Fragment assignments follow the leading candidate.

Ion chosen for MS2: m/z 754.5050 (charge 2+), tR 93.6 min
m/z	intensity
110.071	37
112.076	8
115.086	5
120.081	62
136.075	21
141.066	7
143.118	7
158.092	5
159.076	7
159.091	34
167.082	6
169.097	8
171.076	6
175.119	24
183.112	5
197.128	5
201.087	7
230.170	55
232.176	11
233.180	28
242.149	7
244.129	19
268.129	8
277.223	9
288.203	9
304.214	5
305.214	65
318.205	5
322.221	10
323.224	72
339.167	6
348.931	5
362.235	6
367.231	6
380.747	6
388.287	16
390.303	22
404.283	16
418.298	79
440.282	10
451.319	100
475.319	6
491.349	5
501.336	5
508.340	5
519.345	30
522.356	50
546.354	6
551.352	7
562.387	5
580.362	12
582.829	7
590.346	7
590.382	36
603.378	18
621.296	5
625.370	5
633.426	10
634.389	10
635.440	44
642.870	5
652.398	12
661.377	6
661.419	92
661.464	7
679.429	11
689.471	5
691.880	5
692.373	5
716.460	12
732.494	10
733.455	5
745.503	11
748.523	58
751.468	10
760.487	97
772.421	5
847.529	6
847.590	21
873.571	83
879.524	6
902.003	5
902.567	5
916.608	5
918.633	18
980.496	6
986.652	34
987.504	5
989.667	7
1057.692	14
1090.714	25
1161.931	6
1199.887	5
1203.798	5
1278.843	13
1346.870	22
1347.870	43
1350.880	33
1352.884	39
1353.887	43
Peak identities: [(242.149, "internal AAV"), (244.129, "internal TAA"), (305.214, "tag ion"), (390.303, "a(1)"), (418.298, "b(1)"), (451.319, "y(1)"), (491.349, "a(2)"), (501.336, "b(2)-18"), (519.345, "b(2)"), (522.356, "y(2)"), (562.387, "a(3)"), (590.382, "b(3)"), (633.426, "a(4)"), (635.440, "y(3)"), (661.419, "b(4)"), (732.494, "a(5)"), (745.503, "precursor-18^2"), (748.523, "y(4)"), (760.487, "b(5)"), (847.590, "y(5)"), (873.571, "b(6)"), (918.633, "y(6)"), (986.652, "b(7)"), (989.667, "y(7)"), (1057.692, "b(8)"), (1090.714, "y(8)")]
Peptide: (+304.21)-LTAAVLLAK(+304.21) 99%
Modified residues: a TMTpro tag on the N-terminus and a TMTpro tag on K9
Chemical formula: C58[13C]14H128N12[15N]4O17
Mass error: -2.6 ppm
Share of listed intensity explained: 50%
Bond coverage: 8 of 8
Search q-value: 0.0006
From protein: Glucose 1,6-bisphosphate synthase (PGM2L1, Q6PCE3)
Protein positions: 133-141

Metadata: Derived from Homo sapiens. Protein digestion was performed with trypsin. Data were collected with HCD fragmentation on Orbitrap Exploris 480.